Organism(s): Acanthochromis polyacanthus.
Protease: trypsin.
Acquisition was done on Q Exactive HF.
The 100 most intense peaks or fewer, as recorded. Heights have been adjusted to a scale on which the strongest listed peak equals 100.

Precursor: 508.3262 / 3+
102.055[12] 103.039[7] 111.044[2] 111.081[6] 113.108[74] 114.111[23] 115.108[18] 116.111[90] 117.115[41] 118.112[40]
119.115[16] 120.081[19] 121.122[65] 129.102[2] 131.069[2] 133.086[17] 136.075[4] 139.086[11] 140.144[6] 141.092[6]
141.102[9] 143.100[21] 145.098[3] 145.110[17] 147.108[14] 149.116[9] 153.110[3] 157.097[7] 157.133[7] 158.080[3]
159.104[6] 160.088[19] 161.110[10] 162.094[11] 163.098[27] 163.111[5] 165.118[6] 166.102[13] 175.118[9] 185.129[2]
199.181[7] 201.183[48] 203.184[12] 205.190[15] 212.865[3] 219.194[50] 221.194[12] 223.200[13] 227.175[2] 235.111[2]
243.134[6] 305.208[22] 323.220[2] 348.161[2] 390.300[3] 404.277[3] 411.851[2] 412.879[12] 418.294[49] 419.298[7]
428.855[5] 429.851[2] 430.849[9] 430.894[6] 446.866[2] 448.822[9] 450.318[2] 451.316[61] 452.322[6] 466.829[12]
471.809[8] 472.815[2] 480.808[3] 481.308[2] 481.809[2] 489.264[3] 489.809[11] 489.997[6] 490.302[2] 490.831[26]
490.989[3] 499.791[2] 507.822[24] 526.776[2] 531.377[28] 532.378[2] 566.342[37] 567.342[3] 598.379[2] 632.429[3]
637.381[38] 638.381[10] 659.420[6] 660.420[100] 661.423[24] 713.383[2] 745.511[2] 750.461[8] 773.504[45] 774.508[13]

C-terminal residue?
Lysine, i.e. K.

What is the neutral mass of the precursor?
The m/z less the proton mass (1.00728), all multiplied by 3, is 1521.957 Da.

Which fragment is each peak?
- y1 +K(itraq8), 451.316
- y2 +D, 566.342
- y3 +A, 637.381
- y4 +L, 750.461
- b1 +(itraq8)-L, 418.294
- b2 +L, 531.377
- b3 +E, 660.420
- b4 +L, 773.504
- a1, 390.300
- a3, 632.429
- a4, 745.511
- E immonium, 102.055
- whole tag, 305.208
- reporter ion, 113.108
- reporter ion, 114.111
- reporter ion, 115.108
- reporter ion, 116.111
- reporter ion, 117.115
- reporter ion, 118.112
- reporter ion, 119.115
- reporter ion, 121.122
- b1 M+1, 419.298
- y1 M+1, 452.322
- b2 M+1, 532.378
- y2 M+1, 567.342
- y3 M+1, 638.381
- b3 M+1, 661.423
- b4 M+1, 774.508

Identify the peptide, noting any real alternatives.
* (itraq8)-LLELLADK(itraq8) 99%

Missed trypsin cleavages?
Zero missed sites.

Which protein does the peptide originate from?
Protein tyrosine phosphatase receptor type Na (A0A3Q1F311), residues 439 to 446.